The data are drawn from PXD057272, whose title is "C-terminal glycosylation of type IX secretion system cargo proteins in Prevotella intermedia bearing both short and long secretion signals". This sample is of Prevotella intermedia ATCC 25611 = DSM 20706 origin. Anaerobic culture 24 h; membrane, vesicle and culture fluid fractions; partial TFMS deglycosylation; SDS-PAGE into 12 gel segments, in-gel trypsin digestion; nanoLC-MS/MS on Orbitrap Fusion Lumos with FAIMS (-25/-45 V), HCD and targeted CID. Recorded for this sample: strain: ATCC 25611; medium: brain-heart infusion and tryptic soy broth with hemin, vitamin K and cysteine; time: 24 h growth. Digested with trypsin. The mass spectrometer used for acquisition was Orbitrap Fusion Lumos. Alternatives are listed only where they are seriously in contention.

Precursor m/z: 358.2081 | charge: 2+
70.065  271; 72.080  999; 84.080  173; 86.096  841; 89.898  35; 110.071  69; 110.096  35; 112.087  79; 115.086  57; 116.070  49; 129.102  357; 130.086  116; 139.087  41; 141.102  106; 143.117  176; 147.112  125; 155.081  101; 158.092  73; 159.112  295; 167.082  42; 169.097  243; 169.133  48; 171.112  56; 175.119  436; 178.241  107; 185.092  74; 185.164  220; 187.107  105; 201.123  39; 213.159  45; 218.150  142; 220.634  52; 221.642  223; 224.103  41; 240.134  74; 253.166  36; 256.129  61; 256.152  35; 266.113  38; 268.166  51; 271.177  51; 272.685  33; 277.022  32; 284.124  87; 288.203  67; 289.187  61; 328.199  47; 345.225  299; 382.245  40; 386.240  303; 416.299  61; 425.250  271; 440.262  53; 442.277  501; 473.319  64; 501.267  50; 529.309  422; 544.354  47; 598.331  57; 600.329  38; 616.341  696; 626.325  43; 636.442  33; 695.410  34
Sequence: VSSPGLR - 99%
Molecular formula: C30H54N10O10
Calculated mass: 714.4024 Da
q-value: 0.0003
Neutral mass: 714.402 Da
Residues the ladder does not order: none
Fragment assignments:
- imm P, 70.065
- imm V, 72.080
- imm L/I, 86.096
- imm R-NH3, 112.087
- GL-CO internal, 143.117
- PG internal, 155.081
- y1-NH3, 158.092
- a2, 159.112
- SP-H2O internal, 167.082
- b2-H2O, 169.097
- GL internal, 171.112
- y1, 175.119
- SP internal, 185.092
- b2, 187.107
- y4++, 221.642
- b3-H2O, 256.129
- y5-H2O++, 256.152
- PGL internal, 268.166
- y2-NH3, 271.177
- y2, 288.203
- y3-NH3, 328.199
- y3, 345.225
- y4-NH3, 425.250
- y4, 442.277
- y5, 529.309
- y6-H2O, 598.331
- y6, 616.341